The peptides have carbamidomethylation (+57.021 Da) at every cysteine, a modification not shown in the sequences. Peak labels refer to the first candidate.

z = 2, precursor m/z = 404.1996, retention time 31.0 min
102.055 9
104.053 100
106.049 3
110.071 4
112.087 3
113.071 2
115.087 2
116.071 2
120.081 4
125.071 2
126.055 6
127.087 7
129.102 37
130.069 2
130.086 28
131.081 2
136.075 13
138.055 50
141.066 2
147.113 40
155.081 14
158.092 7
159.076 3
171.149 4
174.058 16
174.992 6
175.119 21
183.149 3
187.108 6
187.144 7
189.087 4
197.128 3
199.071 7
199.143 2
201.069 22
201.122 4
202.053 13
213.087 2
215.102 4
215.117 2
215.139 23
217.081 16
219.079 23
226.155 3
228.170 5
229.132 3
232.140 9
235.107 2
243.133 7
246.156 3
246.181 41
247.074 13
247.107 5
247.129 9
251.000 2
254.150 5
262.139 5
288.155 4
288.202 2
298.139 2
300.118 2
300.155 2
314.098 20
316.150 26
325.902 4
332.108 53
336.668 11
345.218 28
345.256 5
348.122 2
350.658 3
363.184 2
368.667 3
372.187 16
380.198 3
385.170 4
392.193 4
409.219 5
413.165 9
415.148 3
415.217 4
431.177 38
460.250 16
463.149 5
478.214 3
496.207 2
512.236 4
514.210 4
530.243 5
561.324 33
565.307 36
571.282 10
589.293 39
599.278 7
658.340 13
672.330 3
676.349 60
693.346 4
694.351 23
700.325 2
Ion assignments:
m/z 104.053: imm M
m/z 676.349: y(6)
m/z 332.108: int. DTD
m/z 246.181: y(2)
m/z 147.113: y(1)
m/z 431.177: int. DTDV
m/z 129.102: y(1)-H2O
m/z 561.324: y(5)
m/z 130.086: y(1)-NH3
m/z 316.150: int. TDV
m/z 219.079: a(2)
m/z 314.098: int. DTD-H2O
m/z 247.074: b(2)
m/z 658.340: y(6)-H2O
m/z 228.170: y(2)-H2O
m/z 463.149: b(4)
m/z 415.217: int. TDVV
m/z 348.122: b(3)
m/z 298.139: int. TDV-H2O
Assignment: MDTDVVK
Confidence: 99%
Close rivals: none in contention
Formula: C33H58N8O13S
Theoretical neutral mass: 806.3844 Da
Intensity explained: 47%
Backbone bonds with an ion: 6 of 6
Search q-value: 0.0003
Source protein: Ubiquitin-conjugating enzyme E2 H (UBE2H, P62256)
Species: Homo sapiens
Observed mass: 806.385 Da
Order not fixed by the main ion series: none
Probably co-isolated: IEGVYAR/2 at m/z 404.22, with y(1) 175.119, b(2) 243.133, y(2) 246.156, b(3) 300.155, y(3) 409.219, y(5) 565.307, y(6) 694.351

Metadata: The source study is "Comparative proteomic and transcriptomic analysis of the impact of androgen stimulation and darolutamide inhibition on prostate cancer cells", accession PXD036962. Species of origin: Homo sapiens. Conditions of this sample: strain: VCaP; material: prostate cancer cell line. Proteins were cut into peptides with trypsin. Acquisition details: instrument Q Exactive Plus, fragmentation HCD.